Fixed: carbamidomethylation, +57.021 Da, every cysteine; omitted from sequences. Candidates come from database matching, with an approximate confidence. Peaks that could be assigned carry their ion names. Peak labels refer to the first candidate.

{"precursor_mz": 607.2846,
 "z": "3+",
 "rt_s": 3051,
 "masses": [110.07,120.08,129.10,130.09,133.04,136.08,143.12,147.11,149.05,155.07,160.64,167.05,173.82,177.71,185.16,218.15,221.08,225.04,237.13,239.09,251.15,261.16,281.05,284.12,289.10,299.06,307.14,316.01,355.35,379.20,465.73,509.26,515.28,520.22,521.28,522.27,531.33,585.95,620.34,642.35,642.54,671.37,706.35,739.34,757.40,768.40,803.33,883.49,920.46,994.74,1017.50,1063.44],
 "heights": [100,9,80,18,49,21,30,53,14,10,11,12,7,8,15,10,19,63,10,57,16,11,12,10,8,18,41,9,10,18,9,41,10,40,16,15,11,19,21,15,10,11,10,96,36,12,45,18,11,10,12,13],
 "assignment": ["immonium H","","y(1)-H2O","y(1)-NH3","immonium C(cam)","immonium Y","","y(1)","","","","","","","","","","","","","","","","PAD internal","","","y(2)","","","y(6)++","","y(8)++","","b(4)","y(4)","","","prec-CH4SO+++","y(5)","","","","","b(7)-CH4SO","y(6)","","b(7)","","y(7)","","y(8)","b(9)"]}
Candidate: RSEM(ox)PADPYHVTICK (0.99)
Monoisotopic mass: 1818.8393 Da | Backbone bonds with an ion: 8 of 14 | Observed mass: 1818.832 Da | Order not shown by the fragments: R1-M4, P5-D7, T12-I13

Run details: Organism: Homo sapiens. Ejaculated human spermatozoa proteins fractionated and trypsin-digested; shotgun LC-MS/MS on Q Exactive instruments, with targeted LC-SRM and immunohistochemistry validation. Sample conditions: material: ejaculated spermatozoa. The protease here was trypsin. Spectra were acquired by HCD fragmentation.